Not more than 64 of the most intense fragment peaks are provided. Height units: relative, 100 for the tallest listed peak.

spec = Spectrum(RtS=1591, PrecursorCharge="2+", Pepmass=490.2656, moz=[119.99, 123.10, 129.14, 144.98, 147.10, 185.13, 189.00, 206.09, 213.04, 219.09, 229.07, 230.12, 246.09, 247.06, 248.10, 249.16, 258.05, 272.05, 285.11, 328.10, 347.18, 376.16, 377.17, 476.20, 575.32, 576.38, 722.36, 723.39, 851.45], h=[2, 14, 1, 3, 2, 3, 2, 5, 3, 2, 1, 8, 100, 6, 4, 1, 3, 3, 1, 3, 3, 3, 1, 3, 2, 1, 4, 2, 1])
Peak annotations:
- 147.10: y1
- 376.16: a3
Assignment: QKFNSLDK
Assignment confidence: 15%
Competing matches: [+57.0215]-STQMSLKK (10%); DPYKVVMK (5%)
The evidence is split between these peptides.

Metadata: The specimen is from Rattus norvegicus. Conditions of this sample: strain: Sprague-Dawley; material: brain lysate pull-down; extract: streptavidin pull-down, in-gel tryptic digest. Proteins were subjected to digestion with trypsin. MS/MS on Orbitrap Fusion Lumos, fragmentation by HCD. Fragment masses are of low resolution, good to about 0.5 m/z.